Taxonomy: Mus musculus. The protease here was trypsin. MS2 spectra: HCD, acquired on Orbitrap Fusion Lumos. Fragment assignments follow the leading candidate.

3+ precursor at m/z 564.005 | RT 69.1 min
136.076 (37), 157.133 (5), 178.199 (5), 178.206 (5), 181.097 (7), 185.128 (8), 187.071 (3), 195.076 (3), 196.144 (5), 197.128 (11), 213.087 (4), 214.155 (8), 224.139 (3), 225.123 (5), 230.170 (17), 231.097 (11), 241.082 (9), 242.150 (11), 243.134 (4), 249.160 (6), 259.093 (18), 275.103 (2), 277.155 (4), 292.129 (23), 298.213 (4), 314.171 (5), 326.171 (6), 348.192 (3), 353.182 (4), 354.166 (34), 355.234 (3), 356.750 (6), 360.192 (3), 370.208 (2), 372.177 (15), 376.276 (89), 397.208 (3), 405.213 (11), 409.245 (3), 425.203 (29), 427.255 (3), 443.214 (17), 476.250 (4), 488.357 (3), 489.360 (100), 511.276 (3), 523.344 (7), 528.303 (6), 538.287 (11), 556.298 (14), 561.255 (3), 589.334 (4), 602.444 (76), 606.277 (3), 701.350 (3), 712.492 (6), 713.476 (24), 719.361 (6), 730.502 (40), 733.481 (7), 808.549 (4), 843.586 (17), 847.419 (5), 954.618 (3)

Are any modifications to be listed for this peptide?
Yes; a TMT 6/10/11-plex tag on K12.

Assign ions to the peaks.
376.276 (y1) | 489.360 (y2) | 602.444 (y3) | 730.502 (y4) | 843.586 (y5) | 259.093 (b2) | 372.177 (b3) | 443.214 (b4) | 556.298 (b5) | 719.361 (b6) | 847.419 (b7) | 712.492 (y4-H2O) | 713.476 (y4-NH3) | 954.618 (y6-NH3) | 241.082 (b2-H2O) | 354.166 (b3-H2O) | 425.203 (b4-H2O) | 538.287 (b5-H2O) | 701.350 (b6-H2O) | 231.097 (a2) | 528.303 (a5) | 157.133 (internal-LA-CO) | 185.128 (internal-LA) | 214.155 (internal-QI-CO) | 225.123 (internal-EL-H2O) | 242.150 (internal-QI) | 243.134 (internal-EL) | 249.160 (internal-LY-CO) | 277.155 (internal-LY) | 292.129 (internal-YQ) | 298.213 (internal-LAL) | 314.171 (internal-ELA) | 348.192 (internal-ALY) | 355.234 (internal-IQL) | 370.208 (internal-QIQ) | 405.213 (internal-LYQ) | 427.255 (internal-ELAL) | 476.250 (internal-ALYQ) | 136.076 (immonium Y) | 230.170 (tag ion)

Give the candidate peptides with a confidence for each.
1. EELALYQIQLLK(tmt)	firm

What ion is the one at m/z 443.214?
The peak at m/z 443.214 belongs to b4, i.e. the first 4 residues (EELA), charge 1+.